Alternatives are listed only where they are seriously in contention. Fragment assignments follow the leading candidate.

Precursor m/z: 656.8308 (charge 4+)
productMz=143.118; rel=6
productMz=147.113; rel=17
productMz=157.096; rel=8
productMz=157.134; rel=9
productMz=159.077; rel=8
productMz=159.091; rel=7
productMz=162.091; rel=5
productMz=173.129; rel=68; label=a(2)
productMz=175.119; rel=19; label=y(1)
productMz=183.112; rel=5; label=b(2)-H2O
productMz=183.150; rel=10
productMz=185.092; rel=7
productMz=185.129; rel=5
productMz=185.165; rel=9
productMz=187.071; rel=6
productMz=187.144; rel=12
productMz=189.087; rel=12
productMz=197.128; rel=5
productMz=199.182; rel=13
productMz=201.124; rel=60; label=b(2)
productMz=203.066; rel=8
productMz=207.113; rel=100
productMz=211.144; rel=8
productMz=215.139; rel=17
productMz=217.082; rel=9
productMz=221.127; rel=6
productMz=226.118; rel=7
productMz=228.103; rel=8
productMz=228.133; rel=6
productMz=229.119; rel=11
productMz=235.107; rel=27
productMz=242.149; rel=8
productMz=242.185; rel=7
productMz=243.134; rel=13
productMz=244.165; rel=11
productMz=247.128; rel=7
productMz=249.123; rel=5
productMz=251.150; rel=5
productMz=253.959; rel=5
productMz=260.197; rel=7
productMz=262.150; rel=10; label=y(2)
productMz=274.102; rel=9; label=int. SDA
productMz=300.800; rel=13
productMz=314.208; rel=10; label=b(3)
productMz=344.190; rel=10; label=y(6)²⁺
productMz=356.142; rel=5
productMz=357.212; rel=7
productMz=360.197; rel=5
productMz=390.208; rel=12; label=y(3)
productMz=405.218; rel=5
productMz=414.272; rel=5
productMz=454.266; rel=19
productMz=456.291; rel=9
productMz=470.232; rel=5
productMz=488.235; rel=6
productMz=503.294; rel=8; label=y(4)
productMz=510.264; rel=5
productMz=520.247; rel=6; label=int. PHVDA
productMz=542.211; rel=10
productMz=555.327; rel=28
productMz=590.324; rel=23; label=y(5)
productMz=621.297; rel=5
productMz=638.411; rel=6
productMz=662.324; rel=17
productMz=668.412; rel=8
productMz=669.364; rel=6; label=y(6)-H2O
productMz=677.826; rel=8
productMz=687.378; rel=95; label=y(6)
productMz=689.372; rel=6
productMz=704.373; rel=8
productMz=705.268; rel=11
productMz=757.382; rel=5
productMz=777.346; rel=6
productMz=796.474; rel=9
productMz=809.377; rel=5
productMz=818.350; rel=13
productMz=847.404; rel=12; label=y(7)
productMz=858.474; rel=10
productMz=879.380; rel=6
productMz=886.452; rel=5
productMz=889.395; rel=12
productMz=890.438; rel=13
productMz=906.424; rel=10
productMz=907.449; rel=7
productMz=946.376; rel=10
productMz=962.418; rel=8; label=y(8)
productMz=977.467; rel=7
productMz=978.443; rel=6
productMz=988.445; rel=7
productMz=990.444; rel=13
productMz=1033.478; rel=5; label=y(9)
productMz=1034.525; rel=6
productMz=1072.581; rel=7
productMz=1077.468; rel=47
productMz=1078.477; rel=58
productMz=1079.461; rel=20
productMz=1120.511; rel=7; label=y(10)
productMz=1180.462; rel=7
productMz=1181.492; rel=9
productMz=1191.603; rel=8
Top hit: SIITSDALAPHVDAISADC(+57.02)PSLQSR, 99%
Molecular formula: C110H182N32O40S | Error: +1.1 ppm | Backbone bonds with an ion: 12 of 24 | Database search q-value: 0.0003

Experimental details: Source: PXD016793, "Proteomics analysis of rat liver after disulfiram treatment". The specimen is from Rattus norvegicus. Recorded for this sample: strain: Sprague-Dawley; material: liver; treatment: none (standard diet alone); dose: 0 mg/kg body weight; medium: standard diet; time: 12 weeks. The digest was prepared with trypsin. Instrument used: Q Exactive. Fragmentation used: HCD.